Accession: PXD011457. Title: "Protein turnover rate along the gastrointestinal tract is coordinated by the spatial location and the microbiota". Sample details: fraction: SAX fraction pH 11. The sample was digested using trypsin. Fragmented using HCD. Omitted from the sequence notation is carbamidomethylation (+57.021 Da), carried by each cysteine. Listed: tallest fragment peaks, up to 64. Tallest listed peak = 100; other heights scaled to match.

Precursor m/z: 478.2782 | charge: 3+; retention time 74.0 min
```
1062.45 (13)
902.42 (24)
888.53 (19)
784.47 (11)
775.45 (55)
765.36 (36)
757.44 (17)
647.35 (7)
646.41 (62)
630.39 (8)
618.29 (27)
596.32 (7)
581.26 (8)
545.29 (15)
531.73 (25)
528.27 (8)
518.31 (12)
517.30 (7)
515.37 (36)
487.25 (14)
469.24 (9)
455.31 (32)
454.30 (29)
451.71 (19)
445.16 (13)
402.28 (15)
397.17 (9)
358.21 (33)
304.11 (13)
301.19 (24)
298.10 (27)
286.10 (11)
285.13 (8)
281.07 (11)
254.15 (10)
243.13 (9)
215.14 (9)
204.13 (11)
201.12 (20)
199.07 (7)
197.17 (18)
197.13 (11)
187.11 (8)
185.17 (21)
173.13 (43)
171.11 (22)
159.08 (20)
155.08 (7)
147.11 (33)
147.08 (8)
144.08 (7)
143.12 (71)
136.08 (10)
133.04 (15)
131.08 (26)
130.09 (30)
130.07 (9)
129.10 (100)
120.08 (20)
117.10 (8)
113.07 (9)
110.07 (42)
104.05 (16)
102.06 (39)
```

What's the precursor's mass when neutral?
Multiplying (m/z − 1.00728) by 3 gives a neutral mass of 1431.813 Da.

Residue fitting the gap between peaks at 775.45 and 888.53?
The gap comes to 113.08. The residue that fits is leucine or isoleucine (L/I), residue mass 113.08.

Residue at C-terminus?
Lysine, written K.

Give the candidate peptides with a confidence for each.
KISSELEMLRVK
Estimated probability: 0.99
Close rivals: none found

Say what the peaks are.
102.06  immonium E
104.05  immonium M
129.10  y1-H2O
130.09  y1-NH3
147.11  y1
286.10  internal SSE-H2O
304.11  internal SSE
402.28  y3
515.37  y4
517.30  a5
528.27  b5-NH3
545.29  b5
596.32  y10^2+
646.41  y5
757.44  y6-H2O
775.45  y6
888.53  y7

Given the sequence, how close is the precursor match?
Since the calculated m/z is 478.2779, the error works out to +0.6 ppm.

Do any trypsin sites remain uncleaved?
2 left uncut: after K1 and R10.